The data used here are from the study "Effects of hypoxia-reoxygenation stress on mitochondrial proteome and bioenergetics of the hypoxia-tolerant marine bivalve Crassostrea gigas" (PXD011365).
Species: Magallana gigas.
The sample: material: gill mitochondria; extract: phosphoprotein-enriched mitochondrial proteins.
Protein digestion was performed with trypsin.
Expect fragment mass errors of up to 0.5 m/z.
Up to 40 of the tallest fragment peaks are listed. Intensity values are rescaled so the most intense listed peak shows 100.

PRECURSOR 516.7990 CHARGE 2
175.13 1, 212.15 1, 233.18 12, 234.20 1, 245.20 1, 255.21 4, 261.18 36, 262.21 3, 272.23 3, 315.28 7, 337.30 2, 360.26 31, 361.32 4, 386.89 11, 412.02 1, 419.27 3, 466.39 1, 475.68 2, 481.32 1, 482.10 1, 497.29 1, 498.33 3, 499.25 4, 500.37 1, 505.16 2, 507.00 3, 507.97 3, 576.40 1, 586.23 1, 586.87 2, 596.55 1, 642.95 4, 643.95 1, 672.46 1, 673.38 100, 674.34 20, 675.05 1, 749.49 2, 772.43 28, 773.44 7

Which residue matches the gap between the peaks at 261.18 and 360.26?
Spacing 99.08 -> valine (V), residue mass 99.07.

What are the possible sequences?
* FLVPAMNLK, 0.99

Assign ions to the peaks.
673.38 [y6]; 261.18 [b2]; 360.26 [b3]; 772.43 [y7]; 674.34 [y6 isotope]; 233.18 [a2]; 386.89 [y7^2+]; 773.44 [b7]; 361.32 [b3 isotope]

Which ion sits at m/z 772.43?
m/z 772.43, ion y7, the last 7 residues (VPAMNLK), charge 1+.

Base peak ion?
The identity of the m/z 673.38 peak is y6: the last 6 residues (PAMNLK), charge 1+.

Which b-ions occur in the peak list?
b2, b3 and b7.